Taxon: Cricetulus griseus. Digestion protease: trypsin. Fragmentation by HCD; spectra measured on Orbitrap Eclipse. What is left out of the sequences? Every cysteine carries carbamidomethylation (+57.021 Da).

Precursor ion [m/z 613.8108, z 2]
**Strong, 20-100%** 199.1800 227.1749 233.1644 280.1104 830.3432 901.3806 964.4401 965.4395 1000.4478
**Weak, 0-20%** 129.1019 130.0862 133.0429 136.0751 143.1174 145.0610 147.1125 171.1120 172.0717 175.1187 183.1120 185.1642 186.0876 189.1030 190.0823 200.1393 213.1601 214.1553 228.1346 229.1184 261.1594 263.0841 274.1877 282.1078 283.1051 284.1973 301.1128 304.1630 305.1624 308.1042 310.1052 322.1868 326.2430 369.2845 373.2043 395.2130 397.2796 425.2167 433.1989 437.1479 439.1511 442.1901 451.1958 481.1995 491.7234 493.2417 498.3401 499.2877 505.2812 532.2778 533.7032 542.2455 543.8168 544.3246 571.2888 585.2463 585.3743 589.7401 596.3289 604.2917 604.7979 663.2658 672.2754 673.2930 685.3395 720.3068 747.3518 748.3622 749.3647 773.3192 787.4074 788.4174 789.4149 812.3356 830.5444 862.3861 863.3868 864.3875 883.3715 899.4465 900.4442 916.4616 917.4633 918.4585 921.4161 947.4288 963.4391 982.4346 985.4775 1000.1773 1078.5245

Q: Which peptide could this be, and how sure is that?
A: {"LIVAGTSCYSR": "99%"}

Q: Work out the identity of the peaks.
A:
y9: 1000.4478
a2: 199.1800
y8: 901.3806
y7: 830.3432
b2: 227.1749
y5: 672.2754
b3: 326.2430
y6: 773.3192
y1: 175.1187
internal-VA-CO: 143.1174
internal-VA: 171.1120
internal-IV-CO: 185.1642
y8-H2O: 883.3715
y9-H2O^2+: 491.7234
y9-H2O: 982.4346
y7-H2O: 812.3356
y8-H2O^2+: 442.1901
y8^2+: 451.1958
internal-IV: 213.1601
immonium C(cam): 133.0429
y4: 585.2463
internal-VAG: 228.1346
internal-IVA: 284.1973
a4: 369.2845
immonium Y: 136.0751
y3: 425.2167
b4: 397.2796

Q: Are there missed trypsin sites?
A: Missed cleavages: none.

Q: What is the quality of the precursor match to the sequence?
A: The theoretical m/z is 613.8135, which gives an error of -4.4 ppm.